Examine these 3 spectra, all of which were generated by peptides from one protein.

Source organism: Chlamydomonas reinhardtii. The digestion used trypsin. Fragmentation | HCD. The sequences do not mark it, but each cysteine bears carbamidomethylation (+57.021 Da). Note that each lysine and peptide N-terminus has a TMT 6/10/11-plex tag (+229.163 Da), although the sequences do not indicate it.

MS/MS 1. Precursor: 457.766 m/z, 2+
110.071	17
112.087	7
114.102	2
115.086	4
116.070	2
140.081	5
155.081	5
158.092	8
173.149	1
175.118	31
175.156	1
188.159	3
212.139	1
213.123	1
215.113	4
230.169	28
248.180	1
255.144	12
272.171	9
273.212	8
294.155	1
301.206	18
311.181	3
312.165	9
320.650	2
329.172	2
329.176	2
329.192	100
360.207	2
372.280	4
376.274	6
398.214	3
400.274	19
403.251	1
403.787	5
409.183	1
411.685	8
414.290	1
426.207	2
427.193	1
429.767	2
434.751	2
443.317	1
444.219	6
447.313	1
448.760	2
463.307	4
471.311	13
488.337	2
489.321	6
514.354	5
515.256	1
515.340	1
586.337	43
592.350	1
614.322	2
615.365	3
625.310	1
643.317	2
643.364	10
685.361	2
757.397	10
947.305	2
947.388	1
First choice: AVADGPR (very strong, 99%)
Fragment annotation: [(112.087, "Imm-R-NH3"), (155.081, "internal GP"), (158.092, "y1-NH3"), (175.118, "y1"), (230.169, "intact tag"), (255.144, "y2-NH3"), (272.171, "y2"), (273.212, "a1"), (301.206, "b1"), (311.181, "y3-H2O"), (312.165, "y3-NH3"), (329.192, "y3"), (372.280, "a2"), (400.274, "b2"), (426.207, "y4-H2O"), (427.193, "y4-NH3"), (443.317, "a3"), (444.219, "y4"), (448.760, "p-H2O²⁺"), (471.311, "b3"), (515.256, "y5"), (586.337, "b4"), (614.322, "y6"), (615.365, "a5"), (643.364, "b5")]

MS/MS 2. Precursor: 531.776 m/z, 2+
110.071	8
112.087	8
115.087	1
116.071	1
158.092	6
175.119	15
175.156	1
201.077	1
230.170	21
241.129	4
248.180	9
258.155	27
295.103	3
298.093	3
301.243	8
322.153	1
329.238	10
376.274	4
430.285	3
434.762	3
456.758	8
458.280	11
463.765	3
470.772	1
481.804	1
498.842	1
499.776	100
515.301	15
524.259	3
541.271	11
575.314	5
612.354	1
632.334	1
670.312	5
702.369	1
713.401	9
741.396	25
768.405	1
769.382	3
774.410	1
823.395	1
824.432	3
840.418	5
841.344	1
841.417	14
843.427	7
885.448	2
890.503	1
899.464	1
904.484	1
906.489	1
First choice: VEGPEM[+15.9949]R (very strong, 99%)
Fragment annotation: [(112.087, "Imm-R-NH3"), (158.092, "y1-NH3"), (175.119, "y1"), (230.170, "intact tag"), (258.155, "y2-CH4SO"), (301.243, "a1"), (322.153, "y2"), (329.238, "b1"), (430.285, "a2"), (458.280, "b2"), (499.776, "p-CH4SO²⁺"), (515.301, "b3"), (541.271, "y5-CH4SO"), (612.354, "b4"), (670.312, "y6-CH4SO"), (713.401, "a5"), (741.396, "b5"), (824.432, "b6-CH4SO")]

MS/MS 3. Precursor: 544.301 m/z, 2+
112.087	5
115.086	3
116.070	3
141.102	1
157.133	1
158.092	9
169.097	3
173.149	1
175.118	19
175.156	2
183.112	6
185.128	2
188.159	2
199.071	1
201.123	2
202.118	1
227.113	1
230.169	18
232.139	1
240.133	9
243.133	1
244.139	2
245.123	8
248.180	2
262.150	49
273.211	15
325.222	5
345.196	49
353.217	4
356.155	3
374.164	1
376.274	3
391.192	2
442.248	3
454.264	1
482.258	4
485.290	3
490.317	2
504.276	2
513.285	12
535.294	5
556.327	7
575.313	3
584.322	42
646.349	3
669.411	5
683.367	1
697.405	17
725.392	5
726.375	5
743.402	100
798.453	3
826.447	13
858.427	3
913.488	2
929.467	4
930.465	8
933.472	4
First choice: DPAAIESR (very strong, 99%)
Fragment annotation: [(112.087, "Imm-R-NH3"), (141.102, "internal PA-CO"), (157.133, "internal AI-CO"), (158.092, "y1-NH3"), (169.097, "internal PA"), (175.118, "y1"), (185.128, "internal AI"), (230.169, "intact tag"), (240.133, "internal PAA"), (243.133, "internal IE"), (244.139, "y2-H2O"), (245.123, "y2-NH3"), (262.150, "y2"), (345.196, "b1"), (353.217, "internal PAAI"), (374.164, "y3-NH3"), (391.192, "y3"), (442.248, "b2"), (482.258, "internal PAAIE"), (485.290, "a3"), (504.276, "y4"), (513.285, "b3"), (535.294, "p-H2O²⁺"), (556.327, "a4"), (575.313, "y5"), (584.322, "b4"), (646.349, "y6"), (669.411, "a5"), (697.405, "b5"), (725.392, "y7-H2O"), (726.375, "y7-NH3"), (743.402, "y7"), (798.453, "a6"), (826.447, "b6"), (913.488, "b7")]

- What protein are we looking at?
  Flagellar associated protein (CHLRE_03g145387v5, A0A2K3DV98).

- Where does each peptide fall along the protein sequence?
  DPAAIESR (165-172), AVADGPR (398-404), VEGPEMR (433-439).

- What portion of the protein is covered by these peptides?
  4% of the protein: 22 of 528 residues.